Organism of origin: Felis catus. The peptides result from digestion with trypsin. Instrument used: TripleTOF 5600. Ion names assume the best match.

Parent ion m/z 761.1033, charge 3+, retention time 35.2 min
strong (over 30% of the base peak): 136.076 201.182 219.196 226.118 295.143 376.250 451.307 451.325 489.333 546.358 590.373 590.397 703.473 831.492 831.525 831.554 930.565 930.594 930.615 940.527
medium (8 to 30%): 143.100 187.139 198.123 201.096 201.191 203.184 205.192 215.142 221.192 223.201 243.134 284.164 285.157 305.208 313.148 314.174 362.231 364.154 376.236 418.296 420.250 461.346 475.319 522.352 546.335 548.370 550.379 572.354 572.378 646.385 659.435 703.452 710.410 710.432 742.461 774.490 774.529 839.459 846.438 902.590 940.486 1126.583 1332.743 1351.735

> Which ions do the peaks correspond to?
451.325  y1
550.379  y2
710.410  y3
839.459  y4
1351.735  y9
376.250  b1
489.333  b2
590.373  b3
703.473  b4
774.490  b5
831.525  b6
930.594  b7
572.378  b3-H2O
461.346  a2
313.148  PQS internal

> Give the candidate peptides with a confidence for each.
(itraq8)-AITIAGVPQSVTEC(cam)VK(itraq8) (confidence 0.99)

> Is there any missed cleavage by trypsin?
No missed cleavages.

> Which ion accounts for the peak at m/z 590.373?
The peak at m/z 590.373 is the ion b3, which here means the first 3 residues (AIT), charge 1+.